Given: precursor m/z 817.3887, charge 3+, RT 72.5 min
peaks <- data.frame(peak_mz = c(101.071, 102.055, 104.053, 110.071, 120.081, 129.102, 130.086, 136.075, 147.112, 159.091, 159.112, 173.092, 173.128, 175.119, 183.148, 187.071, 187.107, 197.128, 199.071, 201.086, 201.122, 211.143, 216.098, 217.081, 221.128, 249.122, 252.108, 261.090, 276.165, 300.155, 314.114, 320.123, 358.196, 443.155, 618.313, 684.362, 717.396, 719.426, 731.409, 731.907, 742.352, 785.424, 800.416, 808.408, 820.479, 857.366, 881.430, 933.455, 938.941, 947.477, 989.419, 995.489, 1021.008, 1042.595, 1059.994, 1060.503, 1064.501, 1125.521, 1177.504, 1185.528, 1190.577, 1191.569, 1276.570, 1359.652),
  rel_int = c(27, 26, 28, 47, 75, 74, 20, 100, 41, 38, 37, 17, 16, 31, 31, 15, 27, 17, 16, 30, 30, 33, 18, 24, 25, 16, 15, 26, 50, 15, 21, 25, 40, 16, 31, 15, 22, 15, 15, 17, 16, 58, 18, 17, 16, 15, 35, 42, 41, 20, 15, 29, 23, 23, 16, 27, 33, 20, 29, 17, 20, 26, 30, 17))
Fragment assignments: 101.071 = imm Q, 102.055 = a1, 104.053 = imm M, 173.092 = a2, 175.119 = y1, 201.086 = b2, 276.165 = y2, 314.114 = b3-H2O, 443.155 = b4-H2O, 618.313 = y5, 717.396 = y6, 881.430 = y15++, 933.455 = y8, 938.941 = y16++, 995.489 = y17++, 1059.994 = y18++, 1060.503 = y18++ iso1, 1064.501 = y9, 1125.521 = y19++
Peptide call: EAMEIDGQRDQIMSEVLNDTR (fairly high)
Modifications: none | Chemical formula: C98H164N30O39S2 | Calculated mass: 2449.1213 Da | Intensity explained: 30% | Cleavages seen: 11 of 20 | Taxon: Vibrio cholerae

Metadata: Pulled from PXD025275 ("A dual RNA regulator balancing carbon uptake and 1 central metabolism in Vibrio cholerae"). The sample was taken from Vibrio cholerae O1 biovar El Tor str. N16961. Conditions of this sample: material: cell lysate immunoprecipitate; genotype: wild type with SPA-tagged vcdP over-expression plasmid; treatment: anti-FLAG pull-down; medium: LB; time: mid-log phase. Digestion of the proteins employed trypsin. The spectra come from Q Exactive Plus, and fragmentation was by HCD.